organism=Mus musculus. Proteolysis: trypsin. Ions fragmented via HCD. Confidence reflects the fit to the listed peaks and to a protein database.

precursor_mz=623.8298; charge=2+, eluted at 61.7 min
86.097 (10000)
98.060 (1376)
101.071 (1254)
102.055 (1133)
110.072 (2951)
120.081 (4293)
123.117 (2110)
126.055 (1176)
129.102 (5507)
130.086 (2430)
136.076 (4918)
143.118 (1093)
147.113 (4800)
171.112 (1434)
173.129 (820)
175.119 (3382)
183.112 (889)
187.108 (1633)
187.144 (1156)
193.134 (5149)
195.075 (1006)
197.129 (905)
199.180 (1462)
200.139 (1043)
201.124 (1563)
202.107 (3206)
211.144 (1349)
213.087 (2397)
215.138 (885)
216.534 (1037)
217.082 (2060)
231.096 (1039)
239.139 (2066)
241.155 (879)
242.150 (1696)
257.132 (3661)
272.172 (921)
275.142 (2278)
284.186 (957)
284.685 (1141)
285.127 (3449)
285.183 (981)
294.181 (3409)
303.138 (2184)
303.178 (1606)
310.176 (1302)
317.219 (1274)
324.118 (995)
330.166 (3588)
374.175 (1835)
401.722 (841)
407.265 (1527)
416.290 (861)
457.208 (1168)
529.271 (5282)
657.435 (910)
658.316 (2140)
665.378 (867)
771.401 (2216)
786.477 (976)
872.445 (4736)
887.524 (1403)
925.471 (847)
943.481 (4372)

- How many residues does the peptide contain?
  Length: 11 residues.

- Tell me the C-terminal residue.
  That is lysine (K).

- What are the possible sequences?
  [Acetyl]-STETELQVAVK (prob. 0.99)

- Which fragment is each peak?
  86.097 Imm-L/I
129.102 y1-H2O
147.113 y1
130.086 y1-NH3
213.087 b2-H2O
887.524 y8
317.219 y3
101.071 Imm-Q
102.055 a1
231.096 b2
786.477 y7
657.435 y6
416.290 y4